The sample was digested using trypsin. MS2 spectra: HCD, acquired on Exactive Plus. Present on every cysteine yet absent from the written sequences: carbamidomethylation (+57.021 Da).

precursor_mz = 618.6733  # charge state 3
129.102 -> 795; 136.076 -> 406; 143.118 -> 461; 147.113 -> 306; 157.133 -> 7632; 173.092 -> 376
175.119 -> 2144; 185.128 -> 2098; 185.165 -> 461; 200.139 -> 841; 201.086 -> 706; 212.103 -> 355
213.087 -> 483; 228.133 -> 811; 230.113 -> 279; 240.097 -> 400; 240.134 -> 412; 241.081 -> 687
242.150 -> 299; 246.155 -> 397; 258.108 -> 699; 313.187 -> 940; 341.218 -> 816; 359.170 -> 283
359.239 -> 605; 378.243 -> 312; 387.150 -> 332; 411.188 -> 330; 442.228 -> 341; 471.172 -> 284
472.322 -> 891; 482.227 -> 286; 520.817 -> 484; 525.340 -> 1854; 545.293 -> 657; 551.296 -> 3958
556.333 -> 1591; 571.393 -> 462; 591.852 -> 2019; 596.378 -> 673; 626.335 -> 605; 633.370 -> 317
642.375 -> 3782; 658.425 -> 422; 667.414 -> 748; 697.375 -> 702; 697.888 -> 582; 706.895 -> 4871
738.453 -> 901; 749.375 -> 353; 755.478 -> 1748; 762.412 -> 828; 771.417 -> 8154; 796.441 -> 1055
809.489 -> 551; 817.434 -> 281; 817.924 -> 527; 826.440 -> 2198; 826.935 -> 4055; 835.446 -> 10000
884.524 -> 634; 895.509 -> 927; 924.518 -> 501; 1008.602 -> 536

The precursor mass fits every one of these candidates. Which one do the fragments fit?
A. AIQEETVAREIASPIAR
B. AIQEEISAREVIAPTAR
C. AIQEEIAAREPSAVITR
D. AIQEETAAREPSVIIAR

The answer is D. Number of matched b and y ions: 11 for A, 9 for B, 9 for C and 19 for D.

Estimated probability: 99%
Ion assignments: 157.13 is a2+, 173.09 is TA internal, 175.12 is y1+, 185.13 is b2+, 230.11 is QE-CO internal, 240.10 is QE-H2O internal, 242.15 is IQ internal, 246.16 is y2+, 258.11 is QE internal, 313.19 is b3+, 359.24 is y3+, 378.24 is y7++, 387.15 is QEE internal, 442.23 is b4+, 472.32 is y4+, 520.82 is y9++, 556.33 is y10++, 571.39 is y5+, 591.85 is y11++, 633.37 is y12-H2O++, 642.38 is y12++, 658.43 is y6+, 697.89 is y13-H2O++, 706.90 is y13++, 738.45 is y7-NH3+, 755.48 is y7+, 762.41 is y14-H2O++, 771.42 is y14++, 826.44 is y15-H2O++, 826.94 is y15-NH3++, 835.45 is y15++, 884.52 is y8+
Looks chimeric with: EALDAAAAPPIAK/2 at m/z 619.34, with 147.11 is y1+, 201.09 is b2+, 525.34 is y5+, 596.38 is y6+, 667.41 is y7+, 809.49 is y9+, 924.52 is y10+